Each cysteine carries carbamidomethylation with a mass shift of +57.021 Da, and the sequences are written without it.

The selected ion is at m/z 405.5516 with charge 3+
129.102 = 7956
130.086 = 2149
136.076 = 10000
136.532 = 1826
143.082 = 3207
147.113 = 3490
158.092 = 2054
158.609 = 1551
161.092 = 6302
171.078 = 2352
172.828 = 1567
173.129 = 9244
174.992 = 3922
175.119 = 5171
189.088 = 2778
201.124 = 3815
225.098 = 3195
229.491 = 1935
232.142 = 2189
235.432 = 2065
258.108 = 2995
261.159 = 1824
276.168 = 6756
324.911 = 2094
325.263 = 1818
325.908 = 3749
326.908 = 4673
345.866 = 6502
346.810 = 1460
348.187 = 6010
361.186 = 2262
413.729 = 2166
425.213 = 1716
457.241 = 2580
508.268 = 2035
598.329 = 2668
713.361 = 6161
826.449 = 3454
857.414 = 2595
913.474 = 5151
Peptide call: ISTSIDHISGGK, very high, 99%
Elemental formula: C51H87N15O19
Precursor error: +2.2 ppm
Matched intensity: 39%
Observed mass: 1213.633 Da
Peak labels:
129.102: y1-H2O
130.086: y1-NH3
147.113: y1
173.129: a2
201.124: b2
261.159: y3
348.187: y4
413.729: y8 2+
457.241: y9 2+
598.329: y6
713.361: y7
826.449: y8
913.474: y9

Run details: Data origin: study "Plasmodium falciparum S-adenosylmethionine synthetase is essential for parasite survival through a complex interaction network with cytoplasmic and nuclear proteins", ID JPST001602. The peptides result from digestion with trypsin. Fragmentation method: HCD.